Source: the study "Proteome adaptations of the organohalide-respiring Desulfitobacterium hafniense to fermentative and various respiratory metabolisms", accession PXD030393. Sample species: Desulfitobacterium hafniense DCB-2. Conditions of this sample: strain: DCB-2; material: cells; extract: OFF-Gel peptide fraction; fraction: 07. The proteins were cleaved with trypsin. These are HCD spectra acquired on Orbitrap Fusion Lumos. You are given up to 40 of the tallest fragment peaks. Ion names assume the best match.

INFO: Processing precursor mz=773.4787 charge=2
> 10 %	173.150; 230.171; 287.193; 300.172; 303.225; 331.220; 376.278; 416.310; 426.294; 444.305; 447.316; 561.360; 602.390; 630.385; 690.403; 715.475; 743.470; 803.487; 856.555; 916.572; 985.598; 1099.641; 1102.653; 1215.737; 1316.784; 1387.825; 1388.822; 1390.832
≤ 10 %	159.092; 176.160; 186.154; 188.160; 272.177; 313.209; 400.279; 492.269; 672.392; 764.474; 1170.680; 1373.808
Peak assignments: 159.092: immonium W, 230.171: tag ion, 272.177: internal LW-CO, 300.172: internal LW, 303.225: a1, 331.220: b1, 376.278: y1, 416.310: a2, 426.294: b2-H2O, 444.305: b2, 447.316: y2, 561.360: y3, 602.390: a3, 630.385: b3, 672.392: y4-H2O, 690.403: y4, 715.475: a4, 743.470: b4, 764.474: precursor-H2O++, 803.487: y5, 856.555: b5, 916.572: y6, 985.598: b6, 1099.641: b7, 1102.653: y7, 1170.680: b8, 1215.737: y8
Match: [TMT6plex]-TLWILENAK[TMT6plex]
Chance of being right: 0.99
Runners-up: none
Chemical formula: C67[13C]8H122N14[15N]2O18
Precursor mass error: +6.2 ppm
Share of listed intensity explained: 87%
Backbone bonds with an ion: 8 of 8
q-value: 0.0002
Neutral mass: 1544.943 Da
Order taken from the database: none